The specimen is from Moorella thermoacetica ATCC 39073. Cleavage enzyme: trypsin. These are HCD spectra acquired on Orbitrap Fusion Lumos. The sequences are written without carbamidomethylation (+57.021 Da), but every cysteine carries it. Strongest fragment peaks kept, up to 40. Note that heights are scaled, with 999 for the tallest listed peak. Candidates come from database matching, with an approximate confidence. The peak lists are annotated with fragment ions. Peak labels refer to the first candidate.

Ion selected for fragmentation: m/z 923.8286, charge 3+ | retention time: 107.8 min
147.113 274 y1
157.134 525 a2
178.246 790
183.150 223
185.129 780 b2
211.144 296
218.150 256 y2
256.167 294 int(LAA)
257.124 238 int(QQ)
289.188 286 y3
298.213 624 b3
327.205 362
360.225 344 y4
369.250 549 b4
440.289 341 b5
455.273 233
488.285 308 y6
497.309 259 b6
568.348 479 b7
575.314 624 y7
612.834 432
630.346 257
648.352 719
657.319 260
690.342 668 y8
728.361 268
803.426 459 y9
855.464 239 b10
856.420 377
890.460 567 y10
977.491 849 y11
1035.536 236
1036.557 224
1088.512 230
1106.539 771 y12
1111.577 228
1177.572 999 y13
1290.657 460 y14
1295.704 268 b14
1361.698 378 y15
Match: ALLAAGAADTLQQALALAESSIDSGAAAAK
Confidence: 99%
Modifications: none | Chemical formula: C118H201N33O43 | Calculated monoisotopic mass: 2768.4556 Da | Matched intensity: 70% | Cleavages seen: 22 of 29 | Residues the ladder does not order: A1-L2, A8-T10, L11-A14, G25-A26